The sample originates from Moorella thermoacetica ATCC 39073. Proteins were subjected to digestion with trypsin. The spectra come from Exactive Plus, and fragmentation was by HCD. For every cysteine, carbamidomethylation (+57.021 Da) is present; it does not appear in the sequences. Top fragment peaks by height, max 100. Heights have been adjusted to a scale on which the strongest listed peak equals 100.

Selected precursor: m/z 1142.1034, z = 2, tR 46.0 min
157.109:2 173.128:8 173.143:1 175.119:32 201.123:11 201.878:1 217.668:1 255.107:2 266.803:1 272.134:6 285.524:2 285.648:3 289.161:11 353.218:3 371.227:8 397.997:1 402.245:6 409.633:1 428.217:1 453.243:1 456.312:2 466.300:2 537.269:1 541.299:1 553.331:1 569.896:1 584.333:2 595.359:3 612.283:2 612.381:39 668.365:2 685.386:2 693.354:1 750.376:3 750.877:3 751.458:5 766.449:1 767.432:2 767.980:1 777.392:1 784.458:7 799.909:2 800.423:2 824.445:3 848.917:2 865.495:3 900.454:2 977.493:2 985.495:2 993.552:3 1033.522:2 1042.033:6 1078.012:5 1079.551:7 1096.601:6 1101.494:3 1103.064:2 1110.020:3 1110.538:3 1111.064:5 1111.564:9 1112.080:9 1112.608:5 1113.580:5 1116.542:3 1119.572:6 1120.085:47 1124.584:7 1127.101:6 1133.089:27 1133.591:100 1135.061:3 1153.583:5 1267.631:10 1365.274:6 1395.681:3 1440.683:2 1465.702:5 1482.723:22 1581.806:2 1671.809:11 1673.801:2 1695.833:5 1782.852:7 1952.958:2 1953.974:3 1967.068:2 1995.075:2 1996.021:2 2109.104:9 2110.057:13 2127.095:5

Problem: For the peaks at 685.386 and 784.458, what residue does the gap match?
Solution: Gap 99.072: valine (V), residue mass 99.068.

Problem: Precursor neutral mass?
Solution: 2282.192 Da [(m/z − 1.00728) × 2].

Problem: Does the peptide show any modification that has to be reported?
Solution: Negative.

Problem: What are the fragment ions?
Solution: {"y1 +R": 175.119, "y2 +N": 289.161, "y3 +I": 402.245, "y5 +PL": 612.381, "y12++": 750.376, "y13++ +V": 799.909, "y15++ +SN": 900.454, "y17++ +GL": 985.495, "y18++ +L": 1042.033, "b2 +TV": 201.123, "b4 +LG": 371.227, "b7 +LSN": 685.386, "b8 +V": 784.458, "b11 +SQN": 1113.580, "b15": 1671.809, "y1-H2O": 157.109, "y2-NH3": 272.134, "y5-NH3": 595.359, "y6-NH3": 751.458, "y7-NH3": 865.495, "y8-NH3": 993.552, "y9-NH3": 1153.583, "y10-NH3": 1267.631, "y11-NH3": 1395.681, "y12-NH3": 1482.723, "y14-NH3": 1695.833, "y15-NH3": 1782.852, "y17-NH3": 1952.958, "y18-NH3++": 1033.522, "b4-H2O": 353.218, "b5-H2O": 466.300, "b6-H2O": 553.331, "b7-NH3": 668.365, "b8-H2O": 766.449, "b8-NH3": 767.432, "a2": 173.128, "precursor-H2O++": 1133.089, "precursor-NH3++": 1133.591, "y12++ isotope": 750.877, "y17-NH3 isotope": 1953.974}

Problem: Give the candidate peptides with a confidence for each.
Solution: TVLGLSNVSQNCQNRPLINR (0.99)

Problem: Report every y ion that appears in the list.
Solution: y1, y2, y3, y5, y12, y13, y15, y17 and y18.

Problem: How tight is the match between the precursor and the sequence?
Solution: Theoretical m/z 1142.1029; mass error +0.4 ppm.

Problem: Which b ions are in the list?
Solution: b2, b4, b7, b8, b11 and b15.

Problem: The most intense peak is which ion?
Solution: The signal at m/z 1133.591 is annotated precursor-NH3++: the whole peptide after loss of ammonia.